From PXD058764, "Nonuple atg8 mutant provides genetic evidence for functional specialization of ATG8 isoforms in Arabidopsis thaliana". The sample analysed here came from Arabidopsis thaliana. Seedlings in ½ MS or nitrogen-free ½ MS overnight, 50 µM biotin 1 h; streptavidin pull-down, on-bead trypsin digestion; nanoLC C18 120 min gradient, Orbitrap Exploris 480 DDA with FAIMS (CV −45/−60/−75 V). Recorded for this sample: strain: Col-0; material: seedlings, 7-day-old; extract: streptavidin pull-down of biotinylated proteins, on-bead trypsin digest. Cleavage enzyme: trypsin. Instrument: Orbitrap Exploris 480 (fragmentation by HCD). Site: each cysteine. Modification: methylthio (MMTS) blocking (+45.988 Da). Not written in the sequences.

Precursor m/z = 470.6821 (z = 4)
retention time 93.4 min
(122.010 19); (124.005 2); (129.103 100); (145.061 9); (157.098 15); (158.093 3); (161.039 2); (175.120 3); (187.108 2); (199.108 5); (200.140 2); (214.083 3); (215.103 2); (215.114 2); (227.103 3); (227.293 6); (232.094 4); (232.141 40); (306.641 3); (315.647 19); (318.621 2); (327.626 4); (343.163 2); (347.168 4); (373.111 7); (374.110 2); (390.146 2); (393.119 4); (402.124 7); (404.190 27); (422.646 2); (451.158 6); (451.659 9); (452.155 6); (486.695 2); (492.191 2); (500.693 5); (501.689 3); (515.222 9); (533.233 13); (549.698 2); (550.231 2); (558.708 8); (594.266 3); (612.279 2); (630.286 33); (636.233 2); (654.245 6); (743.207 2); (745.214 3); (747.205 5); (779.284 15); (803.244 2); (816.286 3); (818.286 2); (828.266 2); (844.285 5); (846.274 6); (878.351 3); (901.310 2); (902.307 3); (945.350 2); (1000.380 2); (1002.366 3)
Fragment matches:
129.103 a2
232.141 y2
630.286 y6
404.190 y4
315.647 y6++
779.284 y7
157.098 b2
533.233 y5
145.061 int SG
515.222 y5-H2O
558.708 y10++
199.108 int PE-CO
232.094 int SGS
347.168 y3
158.093 y1-NH3
306.641 y6-H2O++
1002.366 b10
878.351 y8
227.103 int PE
175.120 y1
214.083 int SGS-H2O
549.698 y10-H2O++
390.146 y7++
187.108 int VS
215.114 y2-NH3
612.279 y6-H2O
First choice: GVSGSCNIDVVCPEGDGR + an aluminium ion in place of three protons (+23.958 Da) (site open)
Estimated confidence: 0.90
Organism: Achromobacter lyticus; Observed mass: 1878.699 Da